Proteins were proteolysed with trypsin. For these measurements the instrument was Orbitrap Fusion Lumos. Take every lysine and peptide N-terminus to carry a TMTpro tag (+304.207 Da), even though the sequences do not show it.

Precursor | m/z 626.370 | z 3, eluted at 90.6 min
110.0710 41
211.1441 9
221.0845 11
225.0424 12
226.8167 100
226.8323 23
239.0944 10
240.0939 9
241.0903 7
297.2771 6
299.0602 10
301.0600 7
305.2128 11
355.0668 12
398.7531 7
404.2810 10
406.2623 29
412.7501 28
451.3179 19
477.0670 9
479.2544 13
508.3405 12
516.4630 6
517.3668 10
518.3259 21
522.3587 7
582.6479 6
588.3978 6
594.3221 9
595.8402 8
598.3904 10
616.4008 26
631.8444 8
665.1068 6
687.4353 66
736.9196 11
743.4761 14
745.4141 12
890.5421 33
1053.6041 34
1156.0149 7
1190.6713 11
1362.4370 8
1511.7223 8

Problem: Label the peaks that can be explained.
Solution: 110.07 (immonium H); 211.14 (internal PL); 305.21 (cleaved tag); 406.26 (b1); 412.75 (b5^2); 588.40 (a3); 595.84 (y9^2); 598.39 (b3-18); 616.40 (b3); 631.84 (b8^2); 687.44 (b4); 743.48 (y6); 890.54 (y7); 1053.60 (y8); 1190.67 (y9)

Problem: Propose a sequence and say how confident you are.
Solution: TPLAHYFQLLLTR
Confidence: 99%